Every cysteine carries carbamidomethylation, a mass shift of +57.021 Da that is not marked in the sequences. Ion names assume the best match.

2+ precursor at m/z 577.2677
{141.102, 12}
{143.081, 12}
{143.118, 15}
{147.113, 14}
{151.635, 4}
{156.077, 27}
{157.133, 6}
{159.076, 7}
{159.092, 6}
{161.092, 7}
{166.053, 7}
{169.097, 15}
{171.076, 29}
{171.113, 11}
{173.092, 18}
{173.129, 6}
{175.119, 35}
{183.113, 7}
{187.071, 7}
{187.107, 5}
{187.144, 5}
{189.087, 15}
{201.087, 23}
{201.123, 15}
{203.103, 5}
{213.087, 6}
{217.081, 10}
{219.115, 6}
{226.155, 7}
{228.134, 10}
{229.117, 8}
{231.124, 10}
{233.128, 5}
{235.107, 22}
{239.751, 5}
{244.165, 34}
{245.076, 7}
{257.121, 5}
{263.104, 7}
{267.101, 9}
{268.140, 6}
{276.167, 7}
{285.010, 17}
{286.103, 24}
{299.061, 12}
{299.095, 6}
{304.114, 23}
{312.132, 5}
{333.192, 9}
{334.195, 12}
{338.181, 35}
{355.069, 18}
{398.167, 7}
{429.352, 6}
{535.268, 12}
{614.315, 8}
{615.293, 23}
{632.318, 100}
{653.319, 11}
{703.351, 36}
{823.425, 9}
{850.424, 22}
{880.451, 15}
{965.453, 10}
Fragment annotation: y1 175.119; y4 535.268; y5 632.318; y6 703.351; y7 850.424; y8 965.453; b2 189.087; b3 304.114; y5-17 615.293; b2-18 171.076; b3-18 286.103; a2 161.092
Proposed peptides:
- STDFAPTMQR (prob. 99%)
Elemental formula: C48H76N14O17S
Calculated mass: 1152.5234 Da
Backbone bonds with an ion: 6 of 9
Protein match: Importin subunit beta-3 (MMYC01_207965, A0A175VUR9)
Location: 438-447
Organism: Madurella mycetomatis
Peptide ends: one end was not made by the enzyme
Residues whose order the peaks leave open: S1-T2, T7-Q9

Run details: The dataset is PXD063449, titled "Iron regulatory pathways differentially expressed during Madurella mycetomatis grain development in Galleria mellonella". Derived from Madurella mycetomatis. The sample: strain: MM55; material: mycelia; treatment: iron limitation; time: 7 days; medium: iron-deplete yeast nitrogen base with glucose and glutamine, pH 6.5; extract: SDS lysate, FASP tryptic digest. The protease here was trypsin. These are HCD spectra acquired on Q Exactive.